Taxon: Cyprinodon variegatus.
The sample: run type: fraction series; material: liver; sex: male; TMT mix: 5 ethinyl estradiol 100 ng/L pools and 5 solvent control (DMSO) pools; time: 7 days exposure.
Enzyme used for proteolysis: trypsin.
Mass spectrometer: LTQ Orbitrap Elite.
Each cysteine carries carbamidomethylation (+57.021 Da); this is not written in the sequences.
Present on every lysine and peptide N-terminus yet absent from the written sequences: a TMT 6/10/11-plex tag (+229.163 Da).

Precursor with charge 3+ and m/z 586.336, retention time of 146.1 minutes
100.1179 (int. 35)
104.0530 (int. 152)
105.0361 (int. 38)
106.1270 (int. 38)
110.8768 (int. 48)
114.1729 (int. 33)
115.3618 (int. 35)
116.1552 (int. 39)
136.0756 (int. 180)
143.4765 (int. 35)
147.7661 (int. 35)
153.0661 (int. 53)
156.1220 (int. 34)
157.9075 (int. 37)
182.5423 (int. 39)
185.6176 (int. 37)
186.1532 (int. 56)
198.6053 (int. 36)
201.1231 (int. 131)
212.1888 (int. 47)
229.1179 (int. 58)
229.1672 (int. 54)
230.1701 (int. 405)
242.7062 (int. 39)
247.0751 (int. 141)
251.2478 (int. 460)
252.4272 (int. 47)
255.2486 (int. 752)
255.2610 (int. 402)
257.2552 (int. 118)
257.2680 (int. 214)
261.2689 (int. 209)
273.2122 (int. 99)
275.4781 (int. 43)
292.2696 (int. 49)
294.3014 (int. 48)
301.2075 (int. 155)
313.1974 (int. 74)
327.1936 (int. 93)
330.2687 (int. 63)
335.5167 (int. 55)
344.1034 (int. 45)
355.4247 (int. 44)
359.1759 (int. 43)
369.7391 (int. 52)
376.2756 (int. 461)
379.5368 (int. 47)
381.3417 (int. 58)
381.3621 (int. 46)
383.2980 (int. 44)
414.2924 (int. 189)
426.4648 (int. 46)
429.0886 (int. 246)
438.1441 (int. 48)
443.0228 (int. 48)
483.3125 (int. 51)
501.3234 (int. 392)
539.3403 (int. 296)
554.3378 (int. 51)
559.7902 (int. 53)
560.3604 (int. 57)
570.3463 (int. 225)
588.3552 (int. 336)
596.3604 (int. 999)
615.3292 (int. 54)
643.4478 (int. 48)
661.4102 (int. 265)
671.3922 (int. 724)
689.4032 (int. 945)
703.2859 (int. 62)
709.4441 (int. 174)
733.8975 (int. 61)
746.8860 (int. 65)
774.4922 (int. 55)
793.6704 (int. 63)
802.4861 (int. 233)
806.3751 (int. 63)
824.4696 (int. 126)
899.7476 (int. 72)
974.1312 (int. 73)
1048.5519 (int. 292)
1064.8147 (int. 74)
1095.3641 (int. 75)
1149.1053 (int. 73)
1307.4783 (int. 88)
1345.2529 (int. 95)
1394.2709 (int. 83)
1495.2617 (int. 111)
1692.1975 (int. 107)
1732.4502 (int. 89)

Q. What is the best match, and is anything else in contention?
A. ALSSTLMDLGYK
Confidence in the match: 0.99
Could also be: -

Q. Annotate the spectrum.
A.
596.3604 → y3
689.4032 → b5
671.3922 → b5-18
376.2756 → y1
230.1701 → tag ion
501.3234 → b3
588.3552 → b4
539.3403 → y2
1048.5519 → b8
661.4102 → a5
802.4861 → b6
570.3463 → b4-18
414.2924 → b2
136.0756 → Imm-Y
709.4441 → y4
301.2075 → b1
104.0530 → Imm-M
247.0751 → int. MD
201.1231 → int. LS
824.4696 → y5
273.2122 → a1
229.1179 → int. DL
560.3604 → a4
774.4922 → a6
483.3125 → b3-18

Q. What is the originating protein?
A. Serine hydroxymethyltransferase (A0A3Q2EBC7), residues 335 to 346.

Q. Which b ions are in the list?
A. b1, b2, b3, b4, b5, b6 and b8.